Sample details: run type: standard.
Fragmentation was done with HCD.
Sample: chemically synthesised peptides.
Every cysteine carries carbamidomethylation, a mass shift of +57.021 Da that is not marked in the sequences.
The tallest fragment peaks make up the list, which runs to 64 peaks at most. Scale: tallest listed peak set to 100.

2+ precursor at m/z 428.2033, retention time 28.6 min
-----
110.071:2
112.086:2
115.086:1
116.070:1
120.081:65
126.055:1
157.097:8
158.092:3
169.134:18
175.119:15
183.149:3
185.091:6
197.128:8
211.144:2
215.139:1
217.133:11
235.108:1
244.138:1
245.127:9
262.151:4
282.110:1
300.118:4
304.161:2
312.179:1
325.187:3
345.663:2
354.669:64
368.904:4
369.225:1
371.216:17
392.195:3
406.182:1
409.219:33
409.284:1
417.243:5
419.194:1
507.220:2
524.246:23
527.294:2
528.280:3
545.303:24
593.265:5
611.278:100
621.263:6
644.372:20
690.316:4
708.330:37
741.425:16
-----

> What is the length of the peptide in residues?
It contains 7 residues.

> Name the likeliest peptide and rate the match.
#1 FPSDFSR (99%)

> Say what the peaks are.
112.086 is Imm-R-NH3, 120.081 is Imm-F, 157.097 is int(PS-CO), 158.092 is y1-NH3, 175.119 is y1, 185.091 is int(PS), 217.133 is a2, 235.108 is int(FS), 244.138 is y2-H2O, 245.127 is b2, 262.151 is y2, 282.110 is int(PSD-H2O), 300.118 is int(PSD), 345.663 is y6-H2O 2+, 354.669 is y6 2+, 392.195 is y3-NH3, 409.219 is y3, 419.194 is parent-H2O 2+, 507.220 is y4-NH3, 524.246 is y4, 593.265 is y5-H2O, 611.278 is y5, 690.316 is y6-H2O, 708.330 is y6

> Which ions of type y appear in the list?
y1, y2, y3, y4, y5 and y6.

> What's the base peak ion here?
For m/z 611.278, the assignment is y5: the last 5 residues (SDFSR), charge 1+.

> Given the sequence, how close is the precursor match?
By calculation the m/z is 428.2034, which means an error of -0.3 ppm.